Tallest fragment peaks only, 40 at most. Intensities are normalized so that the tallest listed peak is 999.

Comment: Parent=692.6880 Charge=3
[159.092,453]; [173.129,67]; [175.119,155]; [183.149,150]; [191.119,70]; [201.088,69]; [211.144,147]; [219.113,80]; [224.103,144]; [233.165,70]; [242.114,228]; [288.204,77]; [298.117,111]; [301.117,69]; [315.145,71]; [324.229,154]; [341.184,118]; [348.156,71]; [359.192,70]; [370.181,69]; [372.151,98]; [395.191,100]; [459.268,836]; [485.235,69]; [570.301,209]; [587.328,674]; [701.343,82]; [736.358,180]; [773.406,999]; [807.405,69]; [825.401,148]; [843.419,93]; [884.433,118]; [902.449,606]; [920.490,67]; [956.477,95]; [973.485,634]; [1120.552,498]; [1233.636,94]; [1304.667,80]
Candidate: ASTVLNDAALFAEWQGNLR
ID confidence: very strong, 99%
Elemental formula: C92H142N26O29 | Matched intensity: 82% | Bonds covered: 12 of 18 | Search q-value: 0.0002 | Stretches of unproven order: A1-V4, L5-D7, G16-N17
Matched peaks:
| m/z | ion |
|---|---|
| 159.09 | imm W |
| 175.12 | y1 |
| 191.12 | int FA-CO |
| 201.09 | int AE |
| 219.11 | int FA |
| 242.11 | b3-H2O |
| 288.20 | y2 |
| 301.12 | int NDA |
| 315.15 | int WQ |
| 341.18 | b4-H2O |
| 348.16 | int FAE |
| 359.19 | b4 |
| 372.15 | int NDAA |
| 459.27 | y4 |
| 570.30 | y5-NH3 |
| 587.33 | y5 |
| 701.34 | b7 |
| 773.41 | y6 |
| 825.40 | b9-H2O |
| 843.42 | b9 |
| 884.43 | y7-H2O |
| 902.45 | y7 |
| 973.49 | y8 |
| 1120.55 | y9 |
| 1233.64 | y10 |
| 1304.67 | y11 |

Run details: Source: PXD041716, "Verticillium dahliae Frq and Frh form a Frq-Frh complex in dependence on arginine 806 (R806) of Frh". Organism(s): Verticillium dahliae JR2. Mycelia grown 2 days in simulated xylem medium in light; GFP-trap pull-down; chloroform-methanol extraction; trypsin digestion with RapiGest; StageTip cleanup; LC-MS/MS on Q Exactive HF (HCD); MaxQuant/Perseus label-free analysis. Sample details: strain: JR2; material: mycelium; medium: simulated xylem medium; time: 2 days; extract: GFP pull-down eluate. The protease here was trypsin. Acquired on Q Exactive HF. The peak lists were processed by MaxQuant, which moves fragments of known charge to their 1+ m/z.